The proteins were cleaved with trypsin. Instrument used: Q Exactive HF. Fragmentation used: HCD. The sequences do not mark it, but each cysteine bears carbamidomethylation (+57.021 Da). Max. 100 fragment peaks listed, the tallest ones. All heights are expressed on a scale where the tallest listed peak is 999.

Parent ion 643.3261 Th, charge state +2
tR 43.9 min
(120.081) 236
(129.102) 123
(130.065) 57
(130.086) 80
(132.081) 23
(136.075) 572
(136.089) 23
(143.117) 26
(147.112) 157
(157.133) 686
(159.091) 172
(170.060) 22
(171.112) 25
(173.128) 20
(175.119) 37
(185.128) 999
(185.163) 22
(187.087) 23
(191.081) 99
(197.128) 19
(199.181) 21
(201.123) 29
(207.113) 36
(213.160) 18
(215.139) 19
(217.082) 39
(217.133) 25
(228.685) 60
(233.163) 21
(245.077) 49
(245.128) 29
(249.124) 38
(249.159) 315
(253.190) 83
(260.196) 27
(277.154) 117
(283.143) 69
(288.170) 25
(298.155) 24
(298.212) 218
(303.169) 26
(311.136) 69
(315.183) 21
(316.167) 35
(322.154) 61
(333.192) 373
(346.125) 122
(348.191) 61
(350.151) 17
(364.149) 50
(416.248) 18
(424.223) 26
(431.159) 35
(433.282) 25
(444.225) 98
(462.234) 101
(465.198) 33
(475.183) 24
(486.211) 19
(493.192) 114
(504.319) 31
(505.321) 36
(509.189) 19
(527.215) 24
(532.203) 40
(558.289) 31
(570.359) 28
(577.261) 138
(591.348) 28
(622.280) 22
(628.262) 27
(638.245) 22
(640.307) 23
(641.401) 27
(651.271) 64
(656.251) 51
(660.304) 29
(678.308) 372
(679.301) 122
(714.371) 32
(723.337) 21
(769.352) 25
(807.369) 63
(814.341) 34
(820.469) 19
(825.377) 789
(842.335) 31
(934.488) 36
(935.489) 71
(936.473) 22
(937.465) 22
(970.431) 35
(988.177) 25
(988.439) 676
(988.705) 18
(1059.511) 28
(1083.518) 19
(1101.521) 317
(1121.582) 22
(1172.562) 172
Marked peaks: 120.081 (imm F); 129.102 (y1-H2O); 130.086 (y1-NH3); 136.075 (imm Y); 147.112 (y1); 157.133 (a2); 159.091 (imm W); 185.128 (b2); 217.082 (int. TD); 245.077 (int. DE); 249.124 (int. FT); 249.159 (int. LY-CO); 277.154 (int. LY); 283.143 (int. YF-CO); 298.212 (b3); 311.136 (int. YF); 315.183 (y2-H2O); 316.167 (y2-NH3); 333.192 (y2); 346.125 (int. TDE); 348.191 (int. ALY); 364.149 (int. FTD); 424.223 (int. LYF); 444.225 (y3-H2O); 462.234 (y3); 486.211 (y7-NH3 2+); 493.192 (int. FTDE); 527.215 (int. YFTD); 532.203 (int. TDEW); 577.261 (y4); 660.304 (y5-H2O); 678.308 (y5); 807.369 (y6-H2O); 825.377 (y6); 970.431 (y7-H2O); 988.439 (y7); 1083.518 (y8-H2O); 1101.521 (y8); 1172.562 (y9)
Top hit: LALYFTDEWK - confident, 99%
Error: -1.1 ppm
Bonds covered: 9 of 9
Residues the ladder does not order: none